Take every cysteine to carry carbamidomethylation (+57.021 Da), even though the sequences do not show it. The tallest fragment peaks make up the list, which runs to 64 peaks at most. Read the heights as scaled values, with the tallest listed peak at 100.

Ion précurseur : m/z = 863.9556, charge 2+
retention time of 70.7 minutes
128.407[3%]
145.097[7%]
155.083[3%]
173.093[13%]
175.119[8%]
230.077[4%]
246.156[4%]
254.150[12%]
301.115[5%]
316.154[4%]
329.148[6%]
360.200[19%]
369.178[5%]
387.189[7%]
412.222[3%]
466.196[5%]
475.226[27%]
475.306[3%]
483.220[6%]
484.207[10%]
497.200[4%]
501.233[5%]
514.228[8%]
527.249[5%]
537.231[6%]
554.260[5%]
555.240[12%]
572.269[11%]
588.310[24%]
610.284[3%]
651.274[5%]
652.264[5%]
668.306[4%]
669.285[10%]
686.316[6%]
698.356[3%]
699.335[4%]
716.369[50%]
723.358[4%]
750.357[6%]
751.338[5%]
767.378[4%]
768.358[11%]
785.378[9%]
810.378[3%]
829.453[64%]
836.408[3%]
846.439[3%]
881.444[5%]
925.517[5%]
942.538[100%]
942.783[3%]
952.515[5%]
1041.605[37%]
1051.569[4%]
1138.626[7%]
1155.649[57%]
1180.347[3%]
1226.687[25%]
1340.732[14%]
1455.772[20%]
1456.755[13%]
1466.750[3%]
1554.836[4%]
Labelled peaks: {"175.119": "y1", "246.156": "y2", "360.200": "y3", "475.226": "y4", "588.310": "y5", "716.369": "y6", "829.453": "y7", "942.538": "y8", "1041.605": "y9", "1155.649": "y10", "1226.687": "y11", "1340.732": "y12", "1455.772": "y13", "1554.836": "y14", "173.093": "b2", "387.189": "b4", "501.233": "b5", "572.269": "b6", "686.316": "b7", "785.378": "b8", "698.356": "y6-H2O", "699.335": "y6-NH3", "925.517": "y8-NH3", "1138.626": "y10-NH3", "155.083": "b2-H2O", "254.150": "b3-H2O", "369.178": "b4-H2O", "483.220": "b5-H2O", "484.207": "b5-NH3", "554.260": "b6-H2O", "555.240": "b6-NH3", "668.306": "b7-H2O", "669.285": "b7-NH3", "767.378": "b8-H2O", "768.358": "b8-NH3", "881.444": "b9-NH3", "145.097": "a2", "230.077": "internal DN", "301.115": "internal DNA", "329.148": "internal VDN"}
Matches:
1) ATVDNANVLLQIDNAR: 0.99
Mods: none
Chemical formula: C72H123N23O26
Mass error: -2.5 ppm
Matched intensity: 85%
Protein: Keratin, type I cytoskeletal 14 (KRT14, P02533)
Protein positions: 179-194
Protein's organism: Homo sapiens
Measured neutral mass: 1725.897 Da
Termini: one end was not made by the enzyme

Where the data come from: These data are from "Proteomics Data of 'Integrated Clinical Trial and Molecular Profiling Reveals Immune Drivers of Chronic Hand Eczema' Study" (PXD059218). Source species: Homo sapiens. 4-mm lesional hand skin biopsies (or serum); trypsin digestion; label-free shotgun LC-MS/MS on an Orbitrap Exploris 480. Conditions of this sample: material: skin. Enzyme used for proteolysis: trypsin. Acquisition details: instrument Orbitrap Exploris 480, fragmentation HCD.